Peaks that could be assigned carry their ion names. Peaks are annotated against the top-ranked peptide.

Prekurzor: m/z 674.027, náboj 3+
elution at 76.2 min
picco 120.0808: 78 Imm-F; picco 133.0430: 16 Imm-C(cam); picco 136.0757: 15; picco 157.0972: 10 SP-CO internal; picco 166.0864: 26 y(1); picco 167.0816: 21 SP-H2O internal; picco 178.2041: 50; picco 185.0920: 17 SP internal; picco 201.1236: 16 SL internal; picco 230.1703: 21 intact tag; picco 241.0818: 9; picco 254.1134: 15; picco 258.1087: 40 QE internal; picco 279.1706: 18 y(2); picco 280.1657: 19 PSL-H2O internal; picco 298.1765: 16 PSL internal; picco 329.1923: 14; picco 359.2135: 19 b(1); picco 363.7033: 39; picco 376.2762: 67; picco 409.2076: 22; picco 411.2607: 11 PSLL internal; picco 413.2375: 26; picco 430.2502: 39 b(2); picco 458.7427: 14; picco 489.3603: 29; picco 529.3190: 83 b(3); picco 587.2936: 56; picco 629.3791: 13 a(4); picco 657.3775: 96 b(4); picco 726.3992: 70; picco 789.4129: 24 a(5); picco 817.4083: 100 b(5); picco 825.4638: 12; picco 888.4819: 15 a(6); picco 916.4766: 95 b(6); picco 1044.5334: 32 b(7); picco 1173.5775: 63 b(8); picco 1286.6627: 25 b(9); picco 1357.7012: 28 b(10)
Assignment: (tmt)-EAVQC(cam)VQELASPSLLF (99%)
Modifications: a TMT 6/10/11-plex tag on the N-terminus and carbamidomethylation on C5; Molecular formula: C87[13C]4H147N20[15N]O28S; Calculated monoisotopic mass: 2019.0550 Da; Intensity explained: 68%; Cleavages seen: 12 of 15; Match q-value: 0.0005; From protein: Eukaryotic translation initiation factor 4 gamma 1 (Eif4g1, Q6NZJ6); Residues: 1261-1276; Organism: Mus musculus; Peptide ends: one end was not made by the enzyme; Residues the ladder does not order: S11-L14

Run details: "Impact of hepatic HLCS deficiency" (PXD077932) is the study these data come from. The sample was sourced from Mus musculus. Sample conditions: run type: fraction series; material: liver; genotype: Hlcs floxed; time: 24 h fasted; tmt mix: eGFP-injected control and iCre-injected Hlcs liver knockout; fraction: 5. Digest: trypsin. Spectra from Orbitrap Fusion Lumos, fragmentation method HCD.